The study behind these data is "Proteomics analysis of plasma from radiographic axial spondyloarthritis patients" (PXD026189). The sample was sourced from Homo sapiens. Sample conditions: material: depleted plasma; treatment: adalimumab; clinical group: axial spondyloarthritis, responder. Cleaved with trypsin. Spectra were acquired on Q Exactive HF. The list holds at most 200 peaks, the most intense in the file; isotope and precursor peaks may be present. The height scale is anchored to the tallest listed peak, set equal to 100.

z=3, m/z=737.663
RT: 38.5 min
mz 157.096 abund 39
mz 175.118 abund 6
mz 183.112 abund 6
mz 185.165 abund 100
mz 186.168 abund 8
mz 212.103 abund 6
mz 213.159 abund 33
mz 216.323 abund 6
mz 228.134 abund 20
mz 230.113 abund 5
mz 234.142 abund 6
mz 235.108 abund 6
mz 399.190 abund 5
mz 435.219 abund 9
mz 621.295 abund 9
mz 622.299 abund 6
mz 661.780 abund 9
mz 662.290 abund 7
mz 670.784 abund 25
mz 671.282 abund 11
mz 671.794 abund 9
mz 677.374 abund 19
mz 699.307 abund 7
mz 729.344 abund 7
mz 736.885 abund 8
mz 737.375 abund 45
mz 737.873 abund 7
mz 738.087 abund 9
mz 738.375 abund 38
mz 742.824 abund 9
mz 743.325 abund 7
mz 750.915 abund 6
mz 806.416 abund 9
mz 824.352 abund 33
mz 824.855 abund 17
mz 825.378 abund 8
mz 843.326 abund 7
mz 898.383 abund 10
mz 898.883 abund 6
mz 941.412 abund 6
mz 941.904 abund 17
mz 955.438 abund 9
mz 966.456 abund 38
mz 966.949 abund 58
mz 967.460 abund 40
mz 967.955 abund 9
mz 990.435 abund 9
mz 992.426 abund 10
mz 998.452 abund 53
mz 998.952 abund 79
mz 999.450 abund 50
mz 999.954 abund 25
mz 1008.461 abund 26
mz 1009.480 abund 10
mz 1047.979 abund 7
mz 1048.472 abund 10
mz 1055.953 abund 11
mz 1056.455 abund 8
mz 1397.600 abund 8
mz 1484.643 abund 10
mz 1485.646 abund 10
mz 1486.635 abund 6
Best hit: VGATSFYSTC(cam)QSN(deam)GKWSNSK with an M+1 precursor (0.70)
Assignments: [(234.142, "y2"), (435.219, "y4"), (621.295, "y5"), (806.416, "y7"), (1008.461, "y9"), (1397.600, "y12"), (699.307, "y12^2+"), (1484.643, "y13"), (742.824, "y13^2+"), (824.352, "y14^2+"), (941.412, "y16^2+"), (1055.953, "y19^2+"), (157.096, "b2"), (228.134, "b3"), (212.103, "internal GAT-18"), (230.113, "internal GAT"), (622.299, "y5 isotope"), (743.325, "y13^2+ isotope"), (824.855, "y14^2+ isotope"), (1056.455, "y19^2+ isotope"), (1485.646, "y13 isotope")]